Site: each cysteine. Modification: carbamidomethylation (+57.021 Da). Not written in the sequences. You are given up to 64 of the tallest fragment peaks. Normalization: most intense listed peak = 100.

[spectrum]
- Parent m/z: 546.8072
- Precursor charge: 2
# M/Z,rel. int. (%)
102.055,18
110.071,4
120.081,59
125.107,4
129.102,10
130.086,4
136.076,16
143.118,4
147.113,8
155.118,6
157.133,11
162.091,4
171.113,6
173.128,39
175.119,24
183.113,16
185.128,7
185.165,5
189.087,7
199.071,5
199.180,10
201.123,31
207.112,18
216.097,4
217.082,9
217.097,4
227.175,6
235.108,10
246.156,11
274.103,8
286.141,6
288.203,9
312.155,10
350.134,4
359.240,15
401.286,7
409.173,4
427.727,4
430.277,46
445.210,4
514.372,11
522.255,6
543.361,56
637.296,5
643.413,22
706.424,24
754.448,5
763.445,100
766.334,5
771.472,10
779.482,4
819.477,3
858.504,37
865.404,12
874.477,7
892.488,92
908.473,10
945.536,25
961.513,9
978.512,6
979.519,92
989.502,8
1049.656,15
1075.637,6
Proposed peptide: LSEGYLALAR
P(correct): 99%
Molecular formula: C49H81N13O15 | Calculated monoisotopic mass: 1091.5975 Da | Precursor mass error: +2.1 ppm | Intensity explained: 63% | Backbone bonds with an ion: 9 of 9 | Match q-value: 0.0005 | Observed mass: 1091.600 Da | Residues whose order the peaks leave open: none
Fragment ions: 102.055 -> E immonium, 136.076 -> Y immonium, 157.133 -> LA-CO internal, 173.128 -> a2, 175.119 -> y1, 183.113 -> b2-H2O, 185.128 -> LA internal, 189.087 -> SE-CO internal, 199.071 -> SE-H2O internal, 201.123 -> b2, 217.082 -> SE internal, 246.156 -> y2, 274.103 -> SEG internal, 312.155 -> b3-H2O, 350.134 -> EGY internal, 359.240 -> y3, 430.277 -> y4, 543.361 -> y5, 706.424 -> y6, 763.445 -> y7, 874.477 -> y8-H2O, 892.488 -> y8, 961.513 -> y9-H2O, 979.519 -> y9

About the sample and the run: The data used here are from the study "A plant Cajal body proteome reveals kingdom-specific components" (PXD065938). Sampled organism(s): Nicotiana benthamiana. Experimental condition: material: leaf nuclear fractions and isolated Cajal bodies; extract: fluorescence-activated sorted nuclei and particles, crosslink reversed; method: label-free, Orbitrap Exploris 480, top20 HCD; pooled peak list. Digested with trypsin. Multiply charged fragments may be listed at their singly charged m/z, since the data were charge-deconvoluted.